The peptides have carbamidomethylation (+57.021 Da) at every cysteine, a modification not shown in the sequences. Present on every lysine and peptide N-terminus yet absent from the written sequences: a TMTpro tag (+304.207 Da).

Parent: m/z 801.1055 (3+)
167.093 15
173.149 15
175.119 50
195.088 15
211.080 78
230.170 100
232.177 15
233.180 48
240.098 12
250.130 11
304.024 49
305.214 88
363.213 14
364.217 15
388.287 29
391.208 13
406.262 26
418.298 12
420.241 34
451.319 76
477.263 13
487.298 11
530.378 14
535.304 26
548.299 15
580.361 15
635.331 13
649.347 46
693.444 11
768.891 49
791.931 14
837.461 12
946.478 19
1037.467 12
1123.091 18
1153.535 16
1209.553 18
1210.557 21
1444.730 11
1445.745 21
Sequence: TENPAEGKEQEEK
Reliability: high, 99%
Molecular formula: C84[13C]21H172N20[15N]6O36
Calculated mass: 2400.2954 Da
Explained intensity: 28%
Backbone bonds with an ion: 7 of 12
Organism: Rattus norvegicus
Order taken from the database: P4-E6, G7-E9, Q10-E11
Annotated peaks: 451.319 = y1, 580.361 = y2, 837.461 = y4, 406.262 = b1, 535.304 = b2, 649.347 = b3, 946.478 = b6, 305.214 = tag ion

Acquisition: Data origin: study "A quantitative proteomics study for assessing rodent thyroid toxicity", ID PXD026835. Species sampled: Rattus norvegicus. Experimental condition: strain: Wistar (RjHan:WI), male; material: liver; fraction: 2. For digestion, trypsin was used. Data were collected with HCD fragmentation on Q Exactive HF.